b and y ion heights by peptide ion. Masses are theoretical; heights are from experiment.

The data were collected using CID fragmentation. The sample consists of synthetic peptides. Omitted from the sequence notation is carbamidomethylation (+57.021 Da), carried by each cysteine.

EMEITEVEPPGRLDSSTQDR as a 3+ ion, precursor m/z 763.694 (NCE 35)
* (390.133 0.030) (b3)
* (503.217 0.030) (b4)
* (539.268 0.010) (y9^2)
* (567.779 0.120) (y10^2)
* (604.265 0.030) (b5)
* (606.284 0.020) (y5)
* (616.305 0.030) (y11^2)
* (664.831 1.000) (y12^2)
* (684.827 0.020) (b12^2)
* (693.316 0.040) (y6)
* (729.353 0.420) (y13^2)
* (733.307 0.040) (b6)
* (741.369 0.020) (b13^2)
* (778.887 0.280) (y14^2)
* (798.882 0.010) (b14^2)
* (808.343 0.030) (y7)
* (832.376 0.050) (b7)
* (842.398 0.040) (b15^2)
* (843.408 0.250) (y15^2)
* (885.914 0.030) (b16^2)
* (893.932 0.600) (y16^2)
* (921.427 0.040) (y8)
* (950.474 0.120) (y17^2)
* (961.418 0.090) (b8)
* (1014.995 0.140) (y18^2)
* (1058.471 0.010) (b9)
* (1134.550 0.020) (y10)

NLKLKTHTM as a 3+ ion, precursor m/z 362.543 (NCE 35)
* (150.058 0.111) (y1)
* (228.134 0.083) (b2)
* (251.106 0.194) (y2)
* (299.208 0.028) (b5^2)
* (309.157 0.028) (y5^2)
* (356.229 0.250) (b3)
* (388.165 0.583) (y3)
* (418.261 0.333) (b7^2)
* (429.747 0.444) (y7^2)
* (469.313 0.556) (b4)
* (486.289 1.000) (y8^2)
* (489.213 0.083) (y4)

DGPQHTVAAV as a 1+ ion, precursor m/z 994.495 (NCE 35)
* (535.226 0.090) (b5)
* (597.336 0.060) (y6)
* (636.274 0.170) (b6)
* (735.342 0.480) (b7)
* (806.379 0.540) (b8)
* (822.447 0.050) (y8)
* (877.416 1.000) (b9)
* (879.468 0.620) (y9)

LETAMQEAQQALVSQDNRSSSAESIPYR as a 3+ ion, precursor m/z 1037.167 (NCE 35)
* (344.182 0.010) (b3)
* (415.219 0.020) (b4)
* (435.235 0.130) (y3)
* (546.259 0.020) (b5)
* (548.319 0.010) (y4)
* (626.818 0.020) (y11^2)
* (635.351 0.040) (y5)
* (674.318 0.040) (b6)
* (683.839 0.080) (y12^2)
* (741.353 0.090) (y13^2)
* (764.394 0.020) (y6)
* (803.360 0.050) (b7)
* (805.382 0.120) (y14^2)
* (835.431 0.020) (y7)
* (848.898 1.000) (y15^2)
* (874.398 0.040) (b8)
* (898.432 0.340) (y16^2)
* (922.463 0.030) (y8)
* (954.974 0.230) (y17^2)
* (990.493 0.250) (y18^2)
* (1002.456 0.060) (b9)
* (1007.487 0.030) (b18^2)
* (1009.495 0.030) (y9)
* (1054.522 0.240) (y19^2)
* (1094.519 0.010) (b20^2)
* (1096.527 0.030) (y10)
* (1118.551 0.260) (y20^2)
* (1130.515 0.040) (b10)
* (1138.035 0.010) (b21^2)
* (1154.070 0.490) (y21^2)
* (1173.553 0.020) (b22^2)
* (1201.552 0.050) (b11)
* (1218.591 0.540) (y22^2)
* (1238.074 0.020) (b23^2)
* (1281.590 0.020) (b24^2)
* (1282.620 0.520) (y23^2)
* (1314.636 0.050) (b12)
* (1338.132 0.100) (b25^2)
* (1348.141 0.390) (y24^2)
* (1366.671 0.010) (y12)
* (1383.659 0.180) (y25^2)
* (1413.704 0.120) (b13)
* (1434.183 0.180) (y26^2)

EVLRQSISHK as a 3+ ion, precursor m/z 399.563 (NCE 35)
* (371.204 0.833) (y3)
* (428.243 0.667) (y7^2)
* (484.288 1.000) (y4)
* (525.788 0.167) (b9^2)

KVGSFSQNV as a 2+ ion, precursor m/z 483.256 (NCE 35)
* (186.616 0.050) (b4^2)
* (228.171 0.190) (b2)
* (232.129 0.490) (y2)
* (285.192 0.110) (b3)
* (360.188 0.120) (y3)
* (367.695 0.040) (b7^2)
* (372.224 0.330) (b4)
* (424.717 0.960) (b8^2)
* (447.220 0.430) (y4)
* (519.293 0.700) (b5)
* (594.288 0.220) (y5)
* (606.325 0.330) (b6)
* (681.320 0.120) (y6)
* (734.383 1.000) (b7)
* (738.342 0.310) (y7)
* (837.410 0.020) (y8)
* (848.426 0.540) (b8)

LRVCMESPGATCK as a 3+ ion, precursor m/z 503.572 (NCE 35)
* (270.192 0.030) (b2)
* (307.143 0.020) (y2)
* (317.155 1.000) (y6^2)
* (330.670 0.040) (b5^2)
* (360.671 0.370) (y7^2)
* (369.261 0.060) (b3)
* (395.191 0.270) (b6^2)
* (408.191 0.070) (y3)
* (425.192 0.070) (y8^2)
* (438.707 0.750) (b7^2)
* (479.228 0.080) (y4)
* (487.233 0.140) (b8^2)
* (490.712 0.050) (y9^2)
* (515.744 0.040) (b9^2)
* (529.292 0.060) (b4)
* (536.250 0.250) (y5)
* (551.263 0.060) (b10^2)
* (570.728 0.070) (y10^2)
* (601.786 0.050) (b11^2)
* (620.262 0.040) (y11^2)
* (633.302 0.570) (y6)
* (660.332 0.060) (b5)
* (681.802 0.050) (b12^2)
* (720.334 0.210) (y7)
* (789.375 0.170) (b6)
* (849.377 0.030) (y8)
* (876.407 0.380) (b7)